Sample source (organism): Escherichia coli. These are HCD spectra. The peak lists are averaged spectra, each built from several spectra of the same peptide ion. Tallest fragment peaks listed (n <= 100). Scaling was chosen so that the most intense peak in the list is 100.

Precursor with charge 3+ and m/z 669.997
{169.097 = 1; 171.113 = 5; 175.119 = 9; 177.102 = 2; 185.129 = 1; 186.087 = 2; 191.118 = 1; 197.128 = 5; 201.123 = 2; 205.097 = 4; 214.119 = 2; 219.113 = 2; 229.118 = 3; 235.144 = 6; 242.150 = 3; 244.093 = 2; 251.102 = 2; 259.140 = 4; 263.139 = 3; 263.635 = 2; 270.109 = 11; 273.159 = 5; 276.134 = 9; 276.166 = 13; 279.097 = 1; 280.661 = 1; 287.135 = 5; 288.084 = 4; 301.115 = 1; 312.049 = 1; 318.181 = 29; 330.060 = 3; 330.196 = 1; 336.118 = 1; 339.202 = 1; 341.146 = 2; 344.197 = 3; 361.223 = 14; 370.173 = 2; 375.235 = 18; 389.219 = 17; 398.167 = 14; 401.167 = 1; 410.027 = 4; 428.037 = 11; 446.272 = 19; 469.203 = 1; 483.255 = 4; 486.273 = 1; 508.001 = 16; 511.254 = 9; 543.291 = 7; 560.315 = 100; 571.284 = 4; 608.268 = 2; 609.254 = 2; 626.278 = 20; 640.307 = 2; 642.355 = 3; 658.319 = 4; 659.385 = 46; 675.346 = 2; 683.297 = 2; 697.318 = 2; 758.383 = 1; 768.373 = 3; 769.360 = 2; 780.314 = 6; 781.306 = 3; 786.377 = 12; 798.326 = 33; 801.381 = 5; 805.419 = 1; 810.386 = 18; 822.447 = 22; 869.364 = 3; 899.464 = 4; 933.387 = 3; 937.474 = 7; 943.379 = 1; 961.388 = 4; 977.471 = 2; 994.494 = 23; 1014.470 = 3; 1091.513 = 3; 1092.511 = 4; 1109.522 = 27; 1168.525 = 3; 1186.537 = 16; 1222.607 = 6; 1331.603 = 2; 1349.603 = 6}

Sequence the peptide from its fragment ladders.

At charge 3+, a precursor m/z of 669.997 gives a neutral mass of 2006.969 Da.

y series, C-terminal residue first, counted from water plus a proton (19.018):
y1 175.119: +156.101 = R
y2 276.166: +101.047 = T
y3 375.235: +99.069 = V
y4 446.272: +71.037 = A
y5 560.315: +114.043 = N
y6 659.385: +99.070 = V
y7 822.447: +163.062 = Y
y8 937.474: +115.027 = D
y9 994.494: +57.020 = G
y10 1109.522: +115.028 = D
y11 1222.607: +113.085 = L/I
MH+ - last y ion: 785.37 = an open gap

b series from the N-terminal end, starting value H+ (1.007):
b2 171.113: +170.106 = a gap, perhaps A + V, or G + L/I
b3 318.181: +147.068 = F
b4 389.219: +71.038 = A
b5 486.273: +97.054 = P
b6 543.291: +57.018 = G
b7 658.319: +115.028 = D
b8 786.377: +128.058 = Q
b9 899.464: +113.087 = L/I
b(n) 1186.537: +287.073 = an open gap
b(n) 1349.603: +163.066 = Y

That gives (170.106 Da)FAPGDQLDGDYVNAVTR; these steps do not settle the rest. L stands for leucine or isoleucine, which have the same mass.

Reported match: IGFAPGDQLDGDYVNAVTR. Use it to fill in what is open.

- IG: calculated 170.106, observed 170.106
The whole peptide comes to 2006.970 Da, against 2006.969 measured.

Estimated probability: 0.99
Ion assignments: y1 175.119, y2 276.166, y3 375.235, y4 446.272, y5 560.315, y5^2 280.661, y6 659.385, y6^2 330.196, y7 822.447, y8 937.474, y9 994.494, y10 1109.522, y11 1222.607, y15^2 810.386, b2 171.113, b3 318.181, b4 389.219, b5 486.273, b6 543.291, b7 658.319, b8 786.377, b9 899.464, b12 1186.537, b13 1349.603, y2-NH3 259.140, y6-NH3 642.355, y7-NH3 805.419, y9-NH3 977.471, y10-H2O 1091.513, y15-H2O^2 801.381, b7-H2O 640.307, b8-H2O 768.373, b12-H2O 1168.525, a4 361.223, a8 758.383, AP internal 169.097, GF-CO internal 177.102, NA internal 186.087, FA-CO internal 191.118, VT internal 201.123, GF internal 205.097, VN internal 214.119, FA internal 219.113, LD internal 229.118, YV-CO internal 235.144, QL internal 242.150, DQ internal 244.093, DY-CO internal 251.102, YV internal 263.139, PGD internal 270.109, GFA internal 276.134, DY internal 279.097, DGD internal 288.084, GDQ internal 301.115, GDY internal 336.118, APGD internal 341.146, PGDQ internal 398.167, LDGD internal 401.167, PGDQL internal 511.254, PGDQLD internal 626.278